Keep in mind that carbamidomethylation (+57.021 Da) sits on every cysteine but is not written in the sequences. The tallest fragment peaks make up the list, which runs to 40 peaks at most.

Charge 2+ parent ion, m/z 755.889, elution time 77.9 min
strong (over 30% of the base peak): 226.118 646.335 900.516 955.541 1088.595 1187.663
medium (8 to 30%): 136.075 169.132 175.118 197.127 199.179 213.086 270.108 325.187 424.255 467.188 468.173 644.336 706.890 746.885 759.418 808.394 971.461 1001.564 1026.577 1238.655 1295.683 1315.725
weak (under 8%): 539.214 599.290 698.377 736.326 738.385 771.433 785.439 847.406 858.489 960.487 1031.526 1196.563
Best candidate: QSGPDAPVLPTLCR
Certainty: very high
Modifications: only the fixed ones; Calculated monoisotopic mass: 1509.7610 Da; Precursor neutral mass: 1509.763 Da; Order taken from the database: Q1-S2, P4-D5, P10-C13
Marked peaks:
m/z 175.118: y_1
m/z 270.108: internal GPD
m/z 467.188: b_5-H2O
m/z 468.173: b_5-NH3
m/z 539.214: b_6-NH3
m/z 646.335: y_5
m/z 746.885: parent-H2O^2
m/z 759.418: y_6
m/z 858.489: y_7
m/z 955.541: y_8
m/z 1026.577: y_9
m/z 1238.655: y_11
m/z 1295.683: y_12
Further peaks fit a co-eluting peptide: VPQVSTPTLVEVSR/2 at m/z 756.43, with b_2 197.127, b_3 325.187, b_4 424.255, y_8 900.516, y_9 1001.564, y_10 1088.595, y_11 1187.663, y_12 1315.725

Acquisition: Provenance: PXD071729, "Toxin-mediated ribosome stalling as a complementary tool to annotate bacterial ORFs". This sample is of Mycobacterium tuberculosis H37Rv origin. The peptides come from proteins digested with trypsin. The experiment used Orbitrap Eclipse as its mass spectrometer.